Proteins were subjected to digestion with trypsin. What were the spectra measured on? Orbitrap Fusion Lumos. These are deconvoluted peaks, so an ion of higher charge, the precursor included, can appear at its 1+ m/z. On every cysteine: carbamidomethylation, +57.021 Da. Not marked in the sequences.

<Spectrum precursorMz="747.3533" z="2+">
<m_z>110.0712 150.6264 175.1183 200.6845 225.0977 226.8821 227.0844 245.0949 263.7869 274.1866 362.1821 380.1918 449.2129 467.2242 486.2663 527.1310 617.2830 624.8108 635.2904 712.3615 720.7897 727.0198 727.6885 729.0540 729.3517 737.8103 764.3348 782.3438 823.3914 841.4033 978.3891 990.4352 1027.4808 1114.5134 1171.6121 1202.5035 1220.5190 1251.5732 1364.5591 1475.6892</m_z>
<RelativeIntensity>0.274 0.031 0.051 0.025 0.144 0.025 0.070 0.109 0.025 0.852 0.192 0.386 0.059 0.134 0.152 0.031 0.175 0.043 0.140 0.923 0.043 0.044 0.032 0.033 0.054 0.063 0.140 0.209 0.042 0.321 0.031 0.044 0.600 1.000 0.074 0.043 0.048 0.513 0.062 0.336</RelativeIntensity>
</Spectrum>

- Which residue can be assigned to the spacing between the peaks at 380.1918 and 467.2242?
  They sit 87.0324 apart, and that matches serine (S) (residue mass 87.0320).

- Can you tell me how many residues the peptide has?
  12 residues long.

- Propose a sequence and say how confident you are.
  ELHSWEPEPDVR (prob. 0.99)

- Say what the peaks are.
  imm(H) 110.0712; y1 175.1183; int. HS 225.0977; y2 274.1866; b3-H2O 362.1821; b3 380.1918; b4-H2O 449.2129; b4 467.2242; y4 486.2663; y10-H2O^2+ 617.2830; b5-H2O 635.2904; y6 712.3615; b6-H2O 764.3348; b6 782.3438; y7-H2O 823.3914; y7 841.4033; b8-H2O 990.4352; y8 1027.4808; y9 1114.5134; b10-H2O 1202.5035; b10 1220.5190; y10 1251.5732

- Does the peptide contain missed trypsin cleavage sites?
  Missed cleavages: none.

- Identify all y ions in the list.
  y1, y2, y4, y6, y7, y8, y9 and y10.